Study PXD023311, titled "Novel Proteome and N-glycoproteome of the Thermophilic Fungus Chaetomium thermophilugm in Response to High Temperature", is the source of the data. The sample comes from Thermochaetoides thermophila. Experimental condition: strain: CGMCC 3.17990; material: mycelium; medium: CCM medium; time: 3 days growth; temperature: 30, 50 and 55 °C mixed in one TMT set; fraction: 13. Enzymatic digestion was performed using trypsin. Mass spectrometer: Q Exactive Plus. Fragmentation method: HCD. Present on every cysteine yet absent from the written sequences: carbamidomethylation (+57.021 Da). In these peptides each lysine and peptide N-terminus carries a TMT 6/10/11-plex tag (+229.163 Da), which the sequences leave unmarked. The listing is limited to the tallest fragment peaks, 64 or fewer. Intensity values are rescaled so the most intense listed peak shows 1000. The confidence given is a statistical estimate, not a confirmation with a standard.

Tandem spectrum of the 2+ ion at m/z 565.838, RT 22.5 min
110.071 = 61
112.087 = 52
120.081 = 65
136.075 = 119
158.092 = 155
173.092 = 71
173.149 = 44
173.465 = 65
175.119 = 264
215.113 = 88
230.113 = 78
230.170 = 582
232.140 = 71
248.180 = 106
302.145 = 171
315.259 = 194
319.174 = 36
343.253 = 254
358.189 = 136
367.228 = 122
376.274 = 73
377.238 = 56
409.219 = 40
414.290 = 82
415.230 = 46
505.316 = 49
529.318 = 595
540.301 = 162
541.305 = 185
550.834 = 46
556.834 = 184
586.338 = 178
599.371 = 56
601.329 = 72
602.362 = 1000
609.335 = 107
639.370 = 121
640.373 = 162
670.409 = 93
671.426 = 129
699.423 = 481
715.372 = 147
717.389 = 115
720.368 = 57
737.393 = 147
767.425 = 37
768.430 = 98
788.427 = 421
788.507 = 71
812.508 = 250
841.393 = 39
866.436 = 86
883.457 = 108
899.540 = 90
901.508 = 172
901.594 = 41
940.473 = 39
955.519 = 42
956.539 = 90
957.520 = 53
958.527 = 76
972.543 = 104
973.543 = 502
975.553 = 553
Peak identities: 175.119 (y1) | 232.140 (y2) | 319.174 (y3) | 602.362 (y6) | 717.389 (y7) | 788.427 (y8) | 343.253 (b1) | 414.290 (b2) | 529.318 (b3) | 586.338 (b4) | 699.423 (b5) | 812.508 (b6) | 899.540 (b7) | 158.092 (y1-17) | 215.113 (y2-17) | 302.145 (y3-17) | 415.230 (y4-17) | 315.259 (a1) | 671.426 (a5) | 556.834 (p-18^2) | 112.087 (imm(R-17)) | 230.170 (cleaved tag)
Best match: IADGLLSGR (confidence 0.99)
PTMs: only the fixed ones | Molecular formula: C46[13C]4H88N13[15N]O15 | Monoisotopic mass: 1129.6658 Da | Intensity explained: 54% | Bonds covered: 8 of 8 | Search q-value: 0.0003 | From protein: Ubiquitin carboxyl-terminal hydrolase (CTHT_0047410, G0S9W4) | Order taken from the database: none